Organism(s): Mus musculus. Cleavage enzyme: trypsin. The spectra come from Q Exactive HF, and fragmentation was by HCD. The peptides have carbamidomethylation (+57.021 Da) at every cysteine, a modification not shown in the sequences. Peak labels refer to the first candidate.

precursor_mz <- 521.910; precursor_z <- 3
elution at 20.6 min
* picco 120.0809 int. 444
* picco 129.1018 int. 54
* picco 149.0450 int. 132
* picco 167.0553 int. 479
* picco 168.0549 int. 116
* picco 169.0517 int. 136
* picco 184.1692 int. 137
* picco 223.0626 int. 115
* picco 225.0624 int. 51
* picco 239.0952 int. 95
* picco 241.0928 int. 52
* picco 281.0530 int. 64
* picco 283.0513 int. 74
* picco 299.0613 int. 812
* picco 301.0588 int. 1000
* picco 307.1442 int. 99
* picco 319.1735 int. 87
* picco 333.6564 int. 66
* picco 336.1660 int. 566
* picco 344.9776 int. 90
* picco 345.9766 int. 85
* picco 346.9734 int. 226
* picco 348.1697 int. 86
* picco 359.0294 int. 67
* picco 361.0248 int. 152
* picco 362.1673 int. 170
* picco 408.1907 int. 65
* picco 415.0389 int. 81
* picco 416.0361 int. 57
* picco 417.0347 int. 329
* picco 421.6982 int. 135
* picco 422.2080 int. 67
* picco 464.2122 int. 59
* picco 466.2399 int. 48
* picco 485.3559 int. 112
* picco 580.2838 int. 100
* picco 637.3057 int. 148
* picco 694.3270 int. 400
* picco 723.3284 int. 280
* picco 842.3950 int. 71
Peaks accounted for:
y3: 319.1735
y4: 466.2399
y6: 580.2838
y7: 637.3057
y8: 694.3270
b8^2: 333.6564
b9: 723.3284
b9^2: 362.1673
b11^2: 464.2122
immonium F: 120.0809
Best hit: SRHGGGGGGFGGGGFGSR
Match probability: 0.90
Alternatives: none in contention
Modifications: none
Calculated mass: 1562.7087 Da
Intensity explained: 24%
Bonds covered: 7 of 17
From protein: Keratin, type II cytoskeletal 2 epidermal (KRT2, P35908)
Position in protein: 44-61
Precursor neutral mass: 1562.708 Da
Specificity: one end was not made by the enzyme
Order taken from the database: S1-G8, G16-R18